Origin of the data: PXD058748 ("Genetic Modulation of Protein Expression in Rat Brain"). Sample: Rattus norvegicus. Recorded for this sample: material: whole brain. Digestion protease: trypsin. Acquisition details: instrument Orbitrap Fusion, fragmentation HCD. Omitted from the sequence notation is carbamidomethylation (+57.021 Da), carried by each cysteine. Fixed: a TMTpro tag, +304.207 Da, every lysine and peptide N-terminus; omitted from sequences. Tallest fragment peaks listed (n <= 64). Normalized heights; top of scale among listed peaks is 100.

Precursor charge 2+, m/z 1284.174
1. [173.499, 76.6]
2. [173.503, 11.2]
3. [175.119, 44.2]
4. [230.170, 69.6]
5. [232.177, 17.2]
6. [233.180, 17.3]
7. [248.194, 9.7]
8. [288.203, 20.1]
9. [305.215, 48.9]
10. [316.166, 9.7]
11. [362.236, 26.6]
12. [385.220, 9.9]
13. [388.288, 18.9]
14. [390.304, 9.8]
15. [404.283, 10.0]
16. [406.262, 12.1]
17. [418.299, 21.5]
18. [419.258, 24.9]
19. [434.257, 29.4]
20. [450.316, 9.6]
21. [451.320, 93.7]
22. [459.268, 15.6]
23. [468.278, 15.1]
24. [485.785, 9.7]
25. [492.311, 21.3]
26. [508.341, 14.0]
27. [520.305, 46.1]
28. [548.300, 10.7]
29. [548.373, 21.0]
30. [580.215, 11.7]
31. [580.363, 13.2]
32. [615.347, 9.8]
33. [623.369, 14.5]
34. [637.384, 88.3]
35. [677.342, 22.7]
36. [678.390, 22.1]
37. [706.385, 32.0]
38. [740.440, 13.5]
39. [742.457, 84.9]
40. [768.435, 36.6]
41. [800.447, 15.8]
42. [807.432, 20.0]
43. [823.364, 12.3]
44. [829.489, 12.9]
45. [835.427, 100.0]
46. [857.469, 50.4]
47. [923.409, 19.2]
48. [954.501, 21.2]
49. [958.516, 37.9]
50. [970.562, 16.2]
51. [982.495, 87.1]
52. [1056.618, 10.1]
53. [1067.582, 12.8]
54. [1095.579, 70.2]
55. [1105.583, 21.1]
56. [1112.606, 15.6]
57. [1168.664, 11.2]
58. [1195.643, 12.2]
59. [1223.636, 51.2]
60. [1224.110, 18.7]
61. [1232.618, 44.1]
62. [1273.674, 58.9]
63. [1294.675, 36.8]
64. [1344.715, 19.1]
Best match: GGTWEFLQAPAFTGYGEK - secure, 99%
Elemental formula: C108[13C]14H177N23[15N]4O33
Bonds covered: 16 of 17
From protein: Sortilin-related receptor (Sorl1, P0DSP1)
Taxon: Rattus norvegicus
Measured neutral mass: 2566.333 Da
Marked peaks: b5 835.427, y1 451.320, y3 637.384, b6 982.495, b7 1095.579, y9 1273.674, b8 1223.636, y5 857.469, intact tag 305.215, b3 520.305, y6 958.516, b9 1294.675, b4 706.385, b1 362.236, b2 419.258, a4 678.390, a3 492.311, a6 954.501, y7 1105.583, a5 807.432, y10 1344.715, y4 800.447, y2 580.363, a7 1067.582, a8 1195.643, internal PAF 316.166